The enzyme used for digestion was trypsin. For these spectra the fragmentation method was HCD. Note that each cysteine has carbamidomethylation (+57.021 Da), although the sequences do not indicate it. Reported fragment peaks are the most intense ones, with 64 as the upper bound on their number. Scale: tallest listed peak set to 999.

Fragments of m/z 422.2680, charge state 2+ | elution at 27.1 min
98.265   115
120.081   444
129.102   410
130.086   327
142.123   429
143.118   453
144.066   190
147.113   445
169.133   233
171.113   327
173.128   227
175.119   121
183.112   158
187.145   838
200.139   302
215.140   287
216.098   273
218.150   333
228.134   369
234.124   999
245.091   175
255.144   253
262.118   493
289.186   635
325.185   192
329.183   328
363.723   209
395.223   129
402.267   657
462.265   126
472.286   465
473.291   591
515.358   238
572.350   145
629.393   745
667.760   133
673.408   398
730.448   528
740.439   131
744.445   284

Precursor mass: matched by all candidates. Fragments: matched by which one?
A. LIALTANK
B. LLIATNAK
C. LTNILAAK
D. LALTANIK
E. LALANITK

LTNILAAK, candidate C. Matched ions (b and y): 2 for A, 3 for B, 9 for C, 2 for D and 2 for E.

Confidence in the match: very strong
Explained peaks:
129.102 → y1-H2O
130.086 → y1-NH3
147.113 → y1
187.145 → a2
200.139 → y2-H2O
215.140 → b2
218.150 → y2
289.186 → y3
329.183 → b3
402.267 → y4
515.358 → y5
629.393 → y6
730.448 → y7